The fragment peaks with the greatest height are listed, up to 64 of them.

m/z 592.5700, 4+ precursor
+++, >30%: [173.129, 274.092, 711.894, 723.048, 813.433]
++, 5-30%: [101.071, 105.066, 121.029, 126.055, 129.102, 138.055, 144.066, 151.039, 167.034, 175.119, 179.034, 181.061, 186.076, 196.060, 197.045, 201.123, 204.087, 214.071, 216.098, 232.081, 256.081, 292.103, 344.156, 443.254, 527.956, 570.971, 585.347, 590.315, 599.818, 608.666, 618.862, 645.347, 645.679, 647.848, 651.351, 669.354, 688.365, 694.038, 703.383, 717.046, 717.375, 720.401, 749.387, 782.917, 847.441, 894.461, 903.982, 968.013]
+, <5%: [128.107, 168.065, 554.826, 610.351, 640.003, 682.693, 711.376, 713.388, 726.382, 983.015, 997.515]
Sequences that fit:
1) SLSQQIENIRSPEGSRKNPAR, 0.99
Chemical formula: C97H167N35O34
Monoisotopic mass: 2366.2415 Da
Intensity explained: 45%
Protein: Collagen alpha-1(I) chain (COL1A1, P02452)
Species: Homo sapiens
Observed mass: 2366.251 Da
Matched peaks: 101.07 (immonium Q) | 173.13 (a(2)+) | 175.12 (y(1)+) | 201.12 (b(2)+) | 216.10 (int(SQ)) | 344.16 (int(SQQ)) | 443.25 (y(8)++) | 527.96 (y(14)+++) | 570.97 (y(15)+++) | 585.35 (y(5)+) | 599.82 (y(11)++) | 608.67 (y(16)+++) | 651.35 (y(17)+++) | 669.35 (y(12)-NH3++) | 694.04 (y(18)+++) | 723.05 (y(19)+++) | 782.92 (y(14)-NH3++) | 847.44 (y(15)-NH3++) | 903.98 (y(16)-NH3++) | 968.01 (y(17)-NH3++) | 997.52 (y(9)-NH3+)

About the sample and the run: Organism(s): Homo sapiens. Sample details: material: cell culture supernatant; extract: secreted protein fraction; treatment: interleukin 1-beta; method: data-dependent LC-MS/MS, Q Exactive, label-free. The proteins were cleaved with trypsin. The spectra were recorded with HCD fragmentation.